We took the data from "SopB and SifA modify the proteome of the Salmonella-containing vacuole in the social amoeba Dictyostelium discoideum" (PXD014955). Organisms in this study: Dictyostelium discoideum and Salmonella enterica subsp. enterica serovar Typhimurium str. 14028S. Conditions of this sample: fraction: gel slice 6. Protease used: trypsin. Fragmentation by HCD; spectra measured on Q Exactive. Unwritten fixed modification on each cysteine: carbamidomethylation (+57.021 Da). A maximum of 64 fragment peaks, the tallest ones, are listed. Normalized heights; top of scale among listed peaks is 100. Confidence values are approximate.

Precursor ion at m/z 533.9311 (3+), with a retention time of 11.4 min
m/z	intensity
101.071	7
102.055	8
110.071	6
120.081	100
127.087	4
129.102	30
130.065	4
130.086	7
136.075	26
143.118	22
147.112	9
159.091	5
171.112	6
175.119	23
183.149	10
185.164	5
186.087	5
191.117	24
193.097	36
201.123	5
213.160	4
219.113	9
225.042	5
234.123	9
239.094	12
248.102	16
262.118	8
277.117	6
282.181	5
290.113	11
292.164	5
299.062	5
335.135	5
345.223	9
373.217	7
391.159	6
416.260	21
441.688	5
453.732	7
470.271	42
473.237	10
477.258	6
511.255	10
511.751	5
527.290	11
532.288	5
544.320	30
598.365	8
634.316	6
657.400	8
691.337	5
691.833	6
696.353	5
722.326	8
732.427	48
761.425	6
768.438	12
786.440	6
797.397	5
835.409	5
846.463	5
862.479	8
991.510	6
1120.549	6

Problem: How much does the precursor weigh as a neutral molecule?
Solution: From (m/z − 1.00728) × 3 we get 1598.771 Da.

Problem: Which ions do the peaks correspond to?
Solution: {"y1+": 175.119, "y3+": 373.217, "y4+": 470.271, "y5+": 598.365, "y6+": 761.425, "y7+": 862.479, "y8+": 991.510, "y9+": 1120.549, "y10++": 634.316, "y11++": 691.337, "b2+": 219.113, "a2+": 191.117, "int(NFE)": 391.159, "imm(E)": 102.055, "imm(F)": 120.081, "imm(Y)": 136.075, "y11++ isotope": 691.833}

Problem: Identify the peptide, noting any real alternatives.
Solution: FANFEETYKPPTR (99%)